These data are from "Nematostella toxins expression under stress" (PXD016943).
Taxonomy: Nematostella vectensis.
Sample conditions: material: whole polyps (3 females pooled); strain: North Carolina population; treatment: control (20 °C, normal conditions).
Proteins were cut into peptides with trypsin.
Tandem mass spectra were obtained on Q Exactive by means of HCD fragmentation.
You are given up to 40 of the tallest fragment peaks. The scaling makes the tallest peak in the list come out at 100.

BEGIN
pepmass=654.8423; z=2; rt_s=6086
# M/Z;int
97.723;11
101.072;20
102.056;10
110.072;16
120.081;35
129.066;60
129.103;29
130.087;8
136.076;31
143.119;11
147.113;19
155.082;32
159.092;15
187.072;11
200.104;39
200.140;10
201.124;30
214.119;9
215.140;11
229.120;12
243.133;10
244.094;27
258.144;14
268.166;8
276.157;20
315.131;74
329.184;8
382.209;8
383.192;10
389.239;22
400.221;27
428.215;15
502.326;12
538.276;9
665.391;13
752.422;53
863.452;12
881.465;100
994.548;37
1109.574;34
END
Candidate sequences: {"AGADIESYLLEK": "99%"}
Modified residues: none; Precursor mass error: +7.0 ppm; Share of listed intensity explained: 81%; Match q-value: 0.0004; Observed mass: 1307.670 Da
Ion assignments:
y_1 147.113
y_2 276.157
y_3 389.239
y_4 502.326
y_5 665.391
y_6 752.422
y_7 881.465
y_8 994.548
y_9 1109.574
b_2 129.066
b_3 200.104
b_4 315.131
b_5 428.215
y_1-18 129.103
y_1-17 130.087
y_2-18 258.144
y_7-18 863.452
a_2 101.072
a_5 400.221
internal-AD 187.072
internal-DI-28 201.124
internal-IE-28 215.140
internal-DI 229.120
internal-IE 243.133
internal-GAD 244.094
imm E 102.056
imm Y 136.076